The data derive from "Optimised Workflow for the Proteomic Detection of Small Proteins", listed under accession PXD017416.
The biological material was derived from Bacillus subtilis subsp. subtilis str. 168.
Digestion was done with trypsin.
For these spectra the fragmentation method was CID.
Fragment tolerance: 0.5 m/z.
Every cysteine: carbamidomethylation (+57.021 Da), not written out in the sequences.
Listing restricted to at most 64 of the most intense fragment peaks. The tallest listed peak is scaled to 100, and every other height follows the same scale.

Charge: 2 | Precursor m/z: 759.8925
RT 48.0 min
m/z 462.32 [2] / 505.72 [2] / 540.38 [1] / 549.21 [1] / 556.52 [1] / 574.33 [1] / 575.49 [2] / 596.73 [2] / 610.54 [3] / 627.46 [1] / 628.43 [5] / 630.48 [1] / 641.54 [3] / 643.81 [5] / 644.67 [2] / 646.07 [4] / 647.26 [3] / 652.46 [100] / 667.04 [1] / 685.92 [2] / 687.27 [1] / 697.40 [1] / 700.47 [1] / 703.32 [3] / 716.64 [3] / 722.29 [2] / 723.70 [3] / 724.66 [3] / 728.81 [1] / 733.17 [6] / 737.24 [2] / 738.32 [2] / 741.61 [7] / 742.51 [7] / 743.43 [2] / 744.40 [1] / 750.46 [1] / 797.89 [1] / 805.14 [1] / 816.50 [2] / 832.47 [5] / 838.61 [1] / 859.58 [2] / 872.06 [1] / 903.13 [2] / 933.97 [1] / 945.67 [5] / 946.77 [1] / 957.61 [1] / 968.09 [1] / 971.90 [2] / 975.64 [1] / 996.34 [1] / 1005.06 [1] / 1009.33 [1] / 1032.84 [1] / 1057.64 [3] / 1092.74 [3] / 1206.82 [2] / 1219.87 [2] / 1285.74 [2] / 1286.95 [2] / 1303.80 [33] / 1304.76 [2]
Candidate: SQPNFLEQLDLSK
Probability: 0.99
Alternative assignments: none
Chemical formula: C67H107N17O23; Calculated monoisotopic mass: 1517.7726 Da; Precursor error: -1.4 ppm; From protein: Thiazole synthase (thiG, O31618); Organism: Bacillus subtilis; Observed mass: 1517.770 Da; Residues the ladder does not order: P3-N4, Q8-L9, D10-K13
Assignments: 462.32 = y4 | 652.46 = y11++ | 716.64 = y12++ | 816.50 = b7 | 832.47 = y7 | 945.67 = y8 | 946.77 = y8 iso1 | 1057.64 = b9 | 1092.74 = y9 | 1303.80 = y11 | 1304.76 = y11 iso1